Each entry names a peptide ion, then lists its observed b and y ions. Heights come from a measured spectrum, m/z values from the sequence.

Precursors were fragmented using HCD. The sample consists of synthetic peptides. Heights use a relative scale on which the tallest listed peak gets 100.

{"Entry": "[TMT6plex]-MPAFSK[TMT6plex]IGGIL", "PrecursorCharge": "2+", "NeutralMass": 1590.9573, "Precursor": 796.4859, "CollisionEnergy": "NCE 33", "ions": [[361.211, 100, "b1"], [458.263, 2, "b2"], [529.301, 5, "b3"], [560.833, 15, "b6 2+"], [616.384, 20, "y10 2+"], [617.375, 21, "b7 2+"], [645.886, 10, "b8 2+"], [674.397, 21, "b9 2+"], [676.369, 5, "b4"], [730.939, 48, "b10 2+"], [763.401, 2, "b5"], [829.571, 3, "y6"], [916.603, 7, "y7"], [1063.671, 5, "y8"], [1134.708, 3, "y9"], [1231.761, 61, "y10"]]}

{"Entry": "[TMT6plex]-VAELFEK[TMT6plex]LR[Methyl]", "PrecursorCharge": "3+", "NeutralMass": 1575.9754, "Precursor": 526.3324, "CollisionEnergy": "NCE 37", "ions": [[189.135, 100, "y1"], [302.219, 8, "y2"], [329.239, 31, "b1"], [330.242, 40, "y3 2+"], [394.763, 4, "y4 2+"], [400.276, 17, "b2"], [468.297, 7, "y5 2+"], [524.839, 43, "y6 2+"], [529.318, 74, "b3"], [589.361, 9, "y7 2+"], [624.879, 76, "y8 2+"], [638.389, 89, "b7 2+"], [642.402, 49, "b4"], [659.477, 4, "y3"], [694.931, 48, "b8 2+"], [788.519, 5, "y4"], [789.471, 21, "b5"], [918.513, 14, "b6"], [935.588, 12, "y5"], [1048.672, 4, "y6"], [1248.751, 8, "y8"]]}

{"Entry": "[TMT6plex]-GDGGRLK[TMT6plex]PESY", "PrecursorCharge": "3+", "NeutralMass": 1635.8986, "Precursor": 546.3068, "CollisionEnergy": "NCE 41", "ions": [[182.081, 45, "y1"], [269.113, 26, "y2"], [287.192, 12, "b1"], [336.685, 39, "b5 2+"], [393.227, 7, "b6 2+"], [402.219, 100, "b2"], [459.240, 20, "b3"], [495.209, 49, "y4"], [516.262, 32, "b4"], [618.351, 98, "y9 2+"], [675.864, 7, "y10 2+"], [785.447, 52, "b6"], [852.466, 26, "y5"], [965.551, 13, "y6"]]}

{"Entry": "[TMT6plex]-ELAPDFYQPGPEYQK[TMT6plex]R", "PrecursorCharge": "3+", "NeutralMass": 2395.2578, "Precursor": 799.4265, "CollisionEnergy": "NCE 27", "ions": [[175.119, 14, "y1"], [359.213, 42, "b1"], [412.253, 12, "y4 2+"], [472.297, 40, "b2"], [525.301, 9, "y6 2+"], [532.377, 2, "y2"], [543.334, 81, "b3"], [553.811, 4, "y7 2+"], [602.338, 82, "y8 2+"], [640.387, 2, "b4"], [660.435, 4, "y3"], [666.367, 7, "y9 2+"], [755.414, 95, "b5"], [821.433, 30, "y11 2+"], [823.499, 7, "y4"], [878.946, 2, "y12 2+"], [902.482, 61, "b6"], [927.473, 32, "y13 2+"], [962.991, 12, "y14 2+"], [1019.533, 11, "y15 2+"], [1049.594, 14, "y6"], [1065.545, 26, "b7"], [1106.616, 19, "y7"], [1111.580, 9, "b15 2+"], [1193.604, 23, "b8"], [1203.668, 100, "y8"], [1331.727, 7, "y9"], [1444.731, 5, "b11"], [1494.790, 4, "y10"]]}

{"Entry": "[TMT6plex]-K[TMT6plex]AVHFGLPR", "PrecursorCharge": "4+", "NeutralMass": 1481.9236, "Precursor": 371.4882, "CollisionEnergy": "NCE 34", "ions": [[175.119, 10, "y1"], [272.172, 20, "y2"], [294.218, 6, "b1 2+"], [295.176, 3, "y5 2+"], [298.869, 6, "b4 3+"], [329.736, 45, "b2 2+"], [347.892, 1, "b5 3+"], [363.706, 4, "y6 2+"], [366.899, 6, "b6 3+"], [379.270, 100, "b3 2+"], [385.256, 8, "y3"], [442.277, 60, "y4"], [447.800, 42, "b4 2+"], [521.334, 1, "b5 2+"], [549.845, 3, "b6 2+"], [587.428, 1, "b1"], [589.346, 20, "y5"], [658.465, 3, "b2"], [726.405, 1, "y6"], [757.534, 3, "b3"]]}

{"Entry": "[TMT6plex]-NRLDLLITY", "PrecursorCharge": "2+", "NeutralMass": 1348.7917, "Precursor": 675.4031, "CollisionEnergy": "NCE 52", "ions": [[182.081, 10, "y1"], [283.129, 3, "y2"], [344.213, 6, "b1"], [364.716, 100, "b4 2+"], [421.258, 3, "b5 2+"], [500.314, 5, "b2"], [613.398, 2, "b3"], [728.425, 22, "b4"], [841.509, 3, "b5"]]}

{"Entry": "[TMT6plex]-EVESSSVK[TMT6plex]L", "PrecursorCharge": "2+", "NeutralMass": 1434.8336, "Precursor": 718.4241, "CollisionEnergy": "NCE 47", "ions": [[359.213, 100, "b1"], [458.281, 31, "b2"], [489.360, 26, "y2"], [587.324, 32, "b3"], [588.428, 6, "y3"], [674.356, 16, "b4"], [675.460, 6, "y4"], [761.388, 17, "b5"], [848.420, 16, "b6"], [947.488, 2, "b7"], [978.567, 3, "y7"], [1077.635, 2, "y8"]]}

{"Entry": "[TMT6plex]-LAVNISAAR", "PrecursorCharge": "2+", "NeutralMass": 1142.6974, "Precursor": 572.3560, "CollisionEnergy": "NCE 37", "ions": [[175.119, 74, "y1"], [246.156, 5, "y2"], [317.193, 5, "y3"], [343.254, 39, "b1"], [404.225, 10, "y4"], [414.291, 43, "b2"], [513.360, 37, "b3"], [517.309, 10, "y5"], [627.403, 100, "b4"], [631.352, 22, "y6"], [730.421, 24, "y7"], [740.487, 30, "b5"], [801.458, 72, "y8"], [827.519, 31, "b6"], [898.556, 19, "b7"], [969.593, 23, "b8"]]}

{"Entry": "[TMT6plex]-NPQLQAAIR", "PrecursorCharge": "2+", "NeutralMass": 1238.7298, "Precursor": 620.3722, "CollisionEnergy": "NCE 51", "ions": [[175.119, 78, "y1"], [288.203, 7, "y2"], [344.213, 100, "b1"], [359.240, 8, "y3"], [430.277, 10, "y4"], [441.266, 14, "b2"], [558.336, 6, "y5"], [569.324, 71, "b3"], [671.420, 8, "y6"], [682.409, 19, "b4"], [799.478, 3, "y7"], [810.467, 9, "b5"], [881.504, 2, "b6"], [896.531, 7, "y8"]]}

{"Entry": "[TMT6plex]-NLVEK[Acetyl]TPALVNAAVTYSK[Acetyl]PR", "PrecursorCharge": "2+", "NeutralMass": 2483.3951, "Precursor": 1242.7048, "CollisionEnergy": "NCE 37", "ions": [[175.119, 7, "y1"], [272.172, 18, "y2"], [344.213, 95, "b1"], [442.277, 7, "y3"], [457.297, 100, "b2"], [529.309, 7, "y4"], [556.366, 79, "b3"], [685.408, 76, "b4"], [692.373, 5, "y5"], [761.446, 5, "b12 2+"], [793.420, 13, "y6"], [855.514, 60, "b5"], [892.489, 5, "y7"], [956.561, 46, "b6"], [963.526, 7, "y8"], [1034.563, 7, "y9"], [1124.651, 8, "b8"], [1148.606, 12, "y10"], [1247.674, 8, "y11"], [1360.758, 5, "y12"], [1528.848, 40, "y14"], [1629.896, 10, "y15"]]}

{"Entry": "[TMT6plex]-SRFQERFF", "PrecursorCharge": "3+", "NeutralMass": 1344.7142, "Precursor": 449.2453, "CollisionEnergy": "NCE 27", "ions": [[166.086, 100, "y1"], [237.155, 51, "b2 2+"], [313.155, 31, "y2"], [374.719, 31, "b4 2+"], [439.240, 87, "b5 2+"], [469.256, 56, "y3"], [517.291, 42, "b6 2+"], [598.298, 76, "y4"], [620.372, 22, "b3"], [726.357, 36, "y5"], [873.425, 22, "y6"]]}

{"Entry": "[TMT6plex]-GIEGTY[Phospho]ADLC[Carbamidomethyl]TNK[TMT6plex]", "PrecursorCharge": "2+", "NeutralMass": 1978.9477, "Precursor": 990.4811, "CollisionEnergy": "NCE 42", "ions": [[287.192, 100, "b1"], [376.276, 55, "y1"], [400.276, 57, "b2"], [490.319, 39, "y2"], [529.318, 64, "b3"], [586.340, 23, "b4"], [591.366, 26, "y3"], [687.387, 25, "b5"], [751.397, 26, "y4"], [864.481, 32, "y5"], [930.417, 5, "b6"], [979.508, 6, "y6"], [1001.454, 7, "b7"], [1050.545, 10, "y7"], [1116.481, 24, "b8"]]}

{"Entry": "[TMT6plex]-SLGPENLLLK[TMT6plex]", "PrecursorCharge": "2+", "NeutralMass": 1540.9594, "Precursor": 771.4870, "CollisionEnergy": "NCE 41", "ions": [[317.202, 100, "b1"], [376.276, 88, "y1"], [430.286, 51, "b2"], [487.308, 56, "b3"], [489.360, 60, "y2"], [584.361, 2, "b4"], [602.444, 46, "y3"], [713.403, 31, "b5"], [715.528, 16, "y4"], [827.446, 74, "b6"], [829.571, 16, "y5"], [940.530, 49, "b7"], [958.613, 4, "y6"], [1053.614, 31, "b8"], [1055.666, 16, "y7"], [1112.688, 21, "y8"], [1166.698, 13, "b9"], [1225.772, 7, "y9"]]}